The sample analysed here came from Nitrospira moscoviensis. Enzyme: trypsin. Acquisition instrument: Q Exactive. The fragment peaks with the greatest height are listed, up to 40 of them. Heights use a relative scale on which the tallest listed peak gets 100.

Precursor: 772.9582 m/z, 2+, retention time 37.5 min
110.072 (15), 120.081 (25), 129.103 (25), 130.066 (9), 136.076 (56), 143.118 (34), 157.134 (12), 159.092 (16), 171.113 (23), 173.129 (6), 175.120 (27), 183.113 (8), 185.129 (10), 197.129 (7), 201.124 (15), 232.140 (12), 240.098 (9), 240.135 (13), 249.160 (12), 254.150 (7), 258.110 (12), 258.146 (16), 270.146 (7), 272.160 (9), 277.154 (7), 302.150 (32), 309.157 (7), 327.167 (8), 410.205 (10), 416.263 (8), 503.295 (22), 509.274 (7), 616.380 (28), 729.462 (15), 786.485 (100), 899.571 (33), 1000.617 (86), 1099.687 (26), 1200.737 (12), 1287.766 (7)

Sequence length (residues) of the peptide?
A total of 16 residues.

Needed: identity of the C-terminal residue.
That is arginine (R).

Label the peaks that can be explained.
{"a2": 143.118, "AL-CO internal": 157.134, "b2": 171.113, "LS-CO internal": 173.129, "y1": 175.120, "LS-H2O internal": 183.113, "AL internal": 185.129, "LS internal": 201.124, "y2": 232.140, "b3-H2O": 240.135, "TLG-H2O internal": 254.150, "b3": 258.146, "TLG internal": 272.160, "b4-H2O": 327.167, "y4": 416.263, "y5": 503.295, "y6": 616.380, "y7": 729.462, "y8": 786.485, "y9": 899.571, "y10": 1000.617, "y11": 1099.687, "y12": 1200.737, "y13": 1287.766}

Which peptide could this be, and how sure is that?
GLSSTVTLGIISALGR (confident)

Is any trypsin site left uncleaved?
No, none.